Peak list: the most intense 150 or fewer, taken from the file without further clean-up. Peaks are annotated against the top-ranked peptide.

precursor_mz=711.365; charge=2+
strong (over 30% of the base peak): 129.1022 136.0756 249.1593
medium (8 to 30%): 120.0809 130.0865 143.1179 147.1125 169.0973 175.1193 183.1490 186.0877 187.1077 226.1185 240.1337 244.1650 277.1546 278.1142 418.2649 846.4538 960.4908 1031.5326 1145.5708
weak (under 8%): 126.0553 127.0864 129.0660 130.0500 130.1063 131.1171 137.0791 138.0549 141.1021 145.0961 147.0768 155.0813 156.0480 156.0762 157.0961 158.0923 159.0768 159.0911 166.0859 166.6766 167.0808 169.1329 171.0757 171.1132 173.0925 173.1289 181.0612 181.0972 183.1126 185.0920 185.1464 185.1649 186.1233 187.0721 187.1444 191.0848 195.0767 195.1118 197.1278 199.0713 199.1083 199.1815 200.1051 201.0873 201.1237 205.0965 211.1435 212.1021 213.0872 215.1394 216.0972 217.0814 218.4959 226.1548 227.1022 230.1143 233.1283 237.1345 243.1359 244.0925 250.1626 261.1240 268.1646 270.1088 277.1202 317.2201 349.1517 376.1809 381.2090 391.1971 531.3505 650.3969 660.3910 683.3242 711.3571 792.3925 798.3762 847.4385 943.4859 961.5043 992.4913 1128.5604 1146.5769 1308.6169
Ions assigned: 147.1125 y1, 317.2201 y3, 418.2649 y4, 531.3505 y5, 660.3910 y6, 846.4538 y8, 960.4908 y9, 1031.5326 y10, 1145.5708 y11, 277.1546 b2, 391.1971 b3, 129.1022 y1-H2O, 130.0865 y1-NH3, 1128.5604 y11-NH3, 249.1593 a2, 349.1517 YNA internal, 136.0756 imm Y, 130.1063 y1-H2O M+1, 137.0791 imm Y M+1, 250.1626 a2 M+1, 1146.5769 y11 M+1
Peptide matches: {"IYNANGEEITGIK": 0.99}
Elemental formula: C62H100N16O22
Explained intensity: 41%
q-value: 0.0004
Order not fixed by the main ion series: I1-Y2, G6-E7, G11-I12

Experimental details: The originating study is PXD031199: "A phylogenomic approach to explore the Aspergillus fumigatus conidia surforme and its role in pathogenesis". Sample conditions: material: conidial surface peptides (trypsin shaving); medium: potato dextrose agar. Proteolysis: trypsin. Instrument | Q Exactive HF.